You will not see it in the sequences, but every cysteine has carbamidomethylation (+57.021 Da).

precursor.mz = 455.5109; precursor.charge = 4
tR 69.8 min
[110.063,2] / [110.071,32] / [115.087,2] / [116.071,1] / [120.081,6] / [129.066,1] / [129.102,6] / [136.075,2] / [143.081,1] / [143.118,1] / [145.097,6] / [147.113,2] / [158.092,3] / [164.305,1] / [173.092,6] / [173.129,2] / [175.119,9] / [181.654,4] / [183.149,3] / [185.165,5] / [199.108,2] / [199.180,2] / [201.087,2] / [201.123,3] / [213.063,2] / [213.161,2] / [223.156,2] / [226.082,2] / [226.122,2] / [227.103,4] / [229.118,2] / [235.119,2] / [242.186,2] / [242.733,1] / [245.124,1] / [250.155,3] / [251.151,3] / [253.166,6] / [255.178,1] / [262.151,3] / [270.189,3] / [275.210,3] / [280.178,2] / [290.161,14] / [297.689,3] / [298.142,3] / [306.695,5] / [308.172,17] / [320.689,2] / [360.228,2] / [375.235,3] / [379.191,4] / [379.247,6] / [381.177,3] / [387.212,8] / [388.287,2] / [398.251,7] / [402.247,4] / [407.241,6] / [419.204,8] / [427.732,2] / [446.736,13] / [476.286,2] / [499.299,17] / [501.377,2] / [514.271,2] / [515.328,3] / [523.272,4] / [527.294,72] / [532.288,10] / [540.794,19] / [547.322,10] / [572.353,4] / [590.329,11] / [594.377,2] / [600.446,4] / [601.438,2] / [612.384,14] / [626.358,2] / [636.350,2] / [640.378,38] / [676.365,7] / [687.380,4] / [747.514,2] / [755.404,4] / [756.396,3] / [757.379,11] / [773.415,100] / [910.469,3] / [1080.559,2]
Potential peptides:
  LRAGELVGLHPEATISR	near certain
Modifications: none
Chemical formula: C79H135N25O24
Calculated monoisotopic mass: 1818.0112 Da
Error: +1.8 ppm
Intensity explained: 75%
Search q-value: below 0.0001
Measured neutral mass: 1818.014 Da
Matched peaks: 175.119: y1 | 262.151: y2 | 375.235: y3 | 476.286: y4 | 547.322: y5 | 676.365: y6 | 773.415: y7 | 387.212: y7²⁺ | 910.469: y8 | 540.794: y10²⁺ | 590.329: y11²⁺ | 270.189: b2 | 398.251: b4 | 527.294: b5 | 640.378: b6 | 320.689: b6²⁺ | 158.092: y1-NH3 | 245.124: y2-NH3 | 755.404: y7-H2O | 756.396: y7-NH3 | 446.736: y8-H2O²⁺ | 532.288: y10-NH3²⁺ | 253.166: b2-NH3 | 499.299: a5 | 612.384: a6 | 129.066: int(AG) | 145.097: int(AT-CO) | 173.092: int(AT) | 173.129: int(IS-CO) | 185.165: int(LV-CO) | 199.108: int(PE-CO) | 201.087: int(EA) | 201.123: int(IS) | 213.161: int(LV) | 223.156: int(LH-CO) | 227.103: int(PE) | 235.119: int(HP) | 251.151: int(LH) | 298.142: int(PEA) | 308.172: int(GLH) | 407.241: int(VGLH) | 110.071: H immonium

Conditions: Species: Mycobacterium tuberculosis H37Rv. Cultures induced with anhydrotetracycline 36 h, labelled with azidohomoalanine 12 h; newly synthesized proteins captured on alkyne click-chemistry resin, on-column trypsin digestion; label-free LC-MS/MS on Orbitrap Eclipse. enzyme=trypsin. Data were collected on Orbitrap Eclipse.